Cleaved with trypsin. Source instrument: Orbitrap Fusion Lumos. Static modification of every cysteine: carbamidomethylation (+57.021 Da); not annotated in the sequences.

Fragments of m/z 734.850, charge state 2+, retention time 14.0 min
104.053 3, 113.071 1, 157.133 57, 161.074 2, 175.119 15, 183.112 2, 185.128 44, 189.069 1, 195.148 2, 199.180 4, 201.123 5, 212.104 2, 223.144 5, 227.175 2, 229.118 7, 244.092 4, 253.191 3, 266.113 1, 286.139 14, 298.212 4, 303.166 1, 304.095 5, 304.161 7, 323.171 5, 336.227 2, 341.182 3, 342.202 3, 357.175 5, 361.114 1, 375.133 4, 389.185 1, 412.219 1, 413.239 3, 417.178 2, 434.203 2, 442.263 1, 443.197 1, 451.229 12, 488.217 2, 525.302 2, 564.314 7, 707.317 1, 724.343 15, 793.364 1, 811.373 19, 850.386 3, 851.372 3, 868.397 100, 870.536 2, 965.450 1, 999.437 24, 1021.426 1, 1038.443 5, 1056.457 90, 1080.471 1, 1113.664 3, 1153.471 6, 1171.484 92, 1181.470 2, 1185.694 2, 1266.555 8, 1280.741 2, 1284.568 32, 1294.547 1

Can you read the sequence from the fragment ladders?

The 2+ precursor at m/z 734.850 corresponds to a neutral mass of 1467.685 Da.

y series, C-terminal residue first, counted from water plus a proton (19.018):
y1 175.119: +156.101 = R
y2 304.161: +129.042 = E
y3 451.229: +147.068 = F
y4 564.314: +113.085 = L/I
y5 724.343: +160.029 = C(+57.02)
y6 811.373: +87.030 = S
y7 868.397: +57.024 = G
y8 999.437: +131.040 = M
y9 1056.457: +57.020 = G
y10 1171.484: +115.027 = D
y11 1284.568: +113.084 = L/I
From: last y ion; to: whole peptide (MH+); difference: 184.12 = possibly A + L/I (order not shown)

Reading from the N-terminal end, the b series starts at a proton (1.007):
b2 185.128: +184.121 = possibly A + L/I (order not shown)
b3 298.212: +113.084 = L/I
b4 413.239: +115.027 = D

Result: {184.121}LDGMGSCLFER, incomplete where a mass is shown. I and L are not distinguished.

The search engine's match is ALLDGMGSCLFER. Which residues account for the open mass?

AL accounts for the 184.121 gap (calc. 184.121).
The whole peptide comes to 1467.685 Da, against 1467.685 measured.

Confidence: 99%
Peaks accounted for: [(868.397, "y7"), (1171.484, "y10"), (1056.457, "y9"), (157.133, "a2"), (185.128, "b2"), (1284.568, "y11"), (999.437, "y8"), (811.373, "y6"), (175.119, "y1"), (724.343, "y5"), (286.139, "int. LDG"), (451.229, "y3"), (1266.555, "y11-H2O"), (564.314, "y4"), (229.118, "int. LD"), (304.161, "y2"), (1153.471, "y10-H2O"), (1038.443, "y9-H2O"), (201.123, "int. LD-CO"), (304.095, "int. DGM"), (199.180, "int. LL-CO"), (298.212, "b3"), (851.372, "y7-NH3"), (850.386, "y7-H2O"), (342.202, "int. LLD"), (104.053, "immonium M"), (413.239, "b4"), (434.203, "y3-NH3"), (227.175, "int. LL"), (417.178, "int. LDGM"), (161.074, "int. GM-CO"), (361.114, "int. DGMG"), (189.069, "int. GM"), (793.364, "y6-H2O"), (707.317, "y5-NH3")]